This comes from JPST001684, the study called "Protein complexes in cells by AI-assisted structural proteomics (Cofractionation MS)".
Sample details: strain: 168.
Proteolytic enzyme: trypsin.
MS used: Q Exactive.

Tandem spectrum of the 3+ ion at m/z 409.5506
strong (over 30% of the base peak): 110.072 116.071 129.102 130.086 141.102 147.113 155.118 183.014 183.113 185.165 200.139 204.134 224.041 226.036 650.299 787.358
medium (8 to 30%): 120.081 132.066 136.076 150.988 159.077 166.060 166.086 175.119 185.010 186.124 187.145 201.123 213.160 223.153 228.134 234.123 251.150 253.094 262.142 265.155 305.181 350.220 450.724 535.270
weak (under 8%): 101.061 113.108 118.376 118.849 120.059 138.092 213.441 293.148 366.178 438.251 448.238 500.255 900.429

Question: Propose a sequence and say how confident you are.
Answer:
1. NLVLHDSE(me)TGK (90%)

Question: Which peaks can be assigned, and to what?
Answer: 110.072 = immonium H | 129.102 = y1-H2O | 130.086 = y1-NH3 | 147.113 = y1 | 159.077 = internal TG | 185.165 = internal LV-CO | 186.124 = y2-H2O | 200.139 = a2 | 204.134 = y2 | 213.160 = internal LV | 223.153 = internal LH-CO | 228.134 = b2 | 251.150 = internal LH | 253.094 = internal HD | 305.181 = y3 | 350.220 = internal VLH | 366.178 = internal LHD | 448.238 = y4 | 450.724 = y8^2 | 500.255 = y9^2 | 535.270 = y5 | 650.299 = y6 | 787.358 = y7

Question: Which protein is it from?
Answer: 2-oxoglutarate dehydrogenase E1 component (odhA, P23129), residues 631 to 641.

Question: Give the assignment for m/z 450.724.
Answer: The peak at m/z 450.724 comes from y8^2, that is, the last 8 residues (LHDSETGK), charge 2+.

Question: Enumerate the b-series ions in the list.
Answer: b2.